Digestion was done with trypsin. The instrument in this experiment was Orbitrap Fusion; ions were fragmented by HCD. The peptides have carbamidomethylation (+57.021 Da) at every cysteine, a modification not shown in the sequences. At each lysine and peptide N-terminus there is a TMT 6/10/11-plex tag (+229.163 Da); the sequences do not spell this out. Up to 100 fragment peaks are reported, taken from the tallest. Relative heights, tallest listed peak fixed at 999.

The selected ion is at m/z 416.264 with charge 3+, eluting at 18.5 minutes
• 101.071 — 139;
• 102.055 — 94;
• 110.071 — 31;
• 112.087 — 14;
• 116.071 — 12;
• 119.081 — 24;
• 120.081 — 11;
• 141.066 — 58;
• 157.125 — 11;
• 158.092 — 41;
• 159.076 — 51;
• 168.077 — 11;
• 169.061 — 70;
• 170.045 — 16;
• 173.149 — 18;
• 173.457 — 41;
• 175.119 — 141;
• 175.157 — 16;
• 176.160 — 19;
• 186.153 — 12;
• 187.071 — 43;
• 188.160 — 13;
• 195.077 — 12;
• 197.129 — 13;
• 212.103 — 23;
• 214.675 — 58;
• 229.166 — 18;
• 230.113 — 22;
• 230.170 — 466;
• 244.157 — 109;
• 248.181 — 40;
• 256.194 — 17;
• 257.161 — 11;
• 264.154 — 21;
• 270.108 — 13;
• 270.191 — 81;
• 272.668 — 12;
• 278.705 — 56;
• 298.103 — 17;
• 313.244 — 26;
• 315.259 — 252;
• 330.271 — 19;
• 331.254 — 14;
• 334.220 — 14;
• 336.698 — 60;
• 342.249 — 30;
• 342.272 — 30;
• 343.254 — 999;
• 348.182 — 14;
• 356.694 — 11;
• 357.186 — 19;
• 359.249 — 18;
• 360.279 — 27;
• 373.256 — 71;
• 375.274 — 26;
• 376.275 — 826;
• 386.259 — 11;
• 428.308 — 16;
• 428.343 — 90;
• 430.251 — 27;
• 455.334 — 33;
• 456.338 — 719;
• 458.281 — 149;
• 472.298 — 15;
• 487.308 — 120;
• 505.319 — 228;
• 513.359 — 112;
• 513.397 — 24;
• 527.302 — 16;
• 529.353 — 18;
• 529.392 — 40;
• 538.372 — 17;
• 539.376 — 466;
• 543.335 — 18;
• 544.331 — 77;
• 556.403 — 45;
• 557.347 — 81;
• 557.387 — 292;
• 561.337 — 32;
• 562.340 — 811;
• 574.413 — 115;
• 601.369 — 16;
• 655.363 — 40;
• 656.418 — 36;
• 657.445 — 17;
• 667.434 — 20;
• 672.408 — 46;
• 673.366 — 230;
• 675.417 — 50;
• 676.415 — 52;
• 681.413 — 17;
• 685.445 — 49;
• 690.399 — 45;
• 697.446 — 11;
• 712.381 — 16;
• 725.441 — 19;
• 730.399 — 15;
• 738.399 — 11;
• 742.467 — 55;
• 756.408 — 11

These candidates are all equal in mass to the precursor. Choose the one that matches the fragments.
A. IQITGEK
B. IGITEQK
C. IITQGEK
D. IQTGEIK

Best fit: C

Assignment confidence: 99%
Peak assignments:
343.254 b1
376.275 y1
562.340 y3
456.338 b2
230.170 intact tag
539.376 b3-H2O
557.387 b3
315.259 a1
673.366 y4-NH3
505.319 y2
101.071 Imm-Q
487.308 y2-H2O
244.157 y2-H2O++
102.055 Imm-E
428.343 a2
544.331 y3-H2O
169.061 internal-GE-H2O
336.698 y4-H2O++
742.467 b5
159.076 internal-GE-CO
685.445 b4
690.399 y4
187.071 internal-GE
529.392 a3
212.103 internal-TQ-H2O
230.113 internal-TQ
667.434 b4-H2O
725.441 b5-NH3
359.249 y1-NH3
657.445 a4
272.668 y3-H2O++